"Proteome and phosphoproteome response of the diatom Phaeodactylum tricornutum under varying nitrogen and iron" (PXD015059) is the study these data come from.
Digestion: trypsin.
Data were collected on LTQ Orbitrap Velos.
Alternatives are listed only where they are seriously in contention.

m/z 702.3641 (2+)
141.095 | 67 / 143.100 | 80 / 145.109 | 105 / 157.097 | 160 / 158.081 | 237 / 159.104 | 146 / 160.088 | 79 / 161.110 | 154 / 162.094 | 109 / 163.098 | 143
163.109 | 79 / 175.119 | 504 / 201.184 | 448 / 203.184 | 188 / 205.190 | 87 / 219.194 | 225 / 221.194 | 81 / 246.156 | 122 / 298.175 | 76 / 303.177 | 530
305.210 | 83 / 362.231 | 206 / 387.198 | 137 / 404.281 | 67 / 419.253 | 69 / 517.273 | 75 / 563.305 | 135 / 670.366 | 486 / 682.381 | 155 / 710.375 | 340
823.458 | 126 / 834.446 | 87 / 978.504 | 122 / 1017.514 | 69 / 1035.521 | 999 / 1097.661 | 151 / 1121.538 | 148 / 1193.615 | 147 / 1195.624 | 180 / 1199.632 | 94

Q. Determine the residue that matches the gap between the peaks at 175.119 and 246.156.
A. Measured gap 71.037 versus residue mass 71.037: a match to alanine (A).

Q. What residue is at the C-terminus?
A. Arginine, R.

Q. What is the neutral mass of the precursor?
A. 1402.714 Da, obtained as 2 × (m/z − 1.00728).

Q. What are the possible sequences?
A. (itraq8)-GGSGFLSTM(ox)AR
Chance of being right: 0.99
Close rivals: none

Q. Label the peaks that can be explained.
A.
175.119: y1
246.156: y2
305.210: tag ion
362.231: b1
419.253: b2
517.273: y5-CH4SO
563.305: b4
670.366: p-CH4SO^2+
682.381: a5
710.375: b5
823.458: b6
834.446: y8-CH4SO

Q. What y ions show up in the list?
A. y1 and y2.

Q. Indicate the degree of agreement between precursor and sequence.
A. Error -3.2 ppm vs. calculated m/z 702.3664.

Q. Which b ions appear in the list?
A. b1, b2, b4, b5 and b6.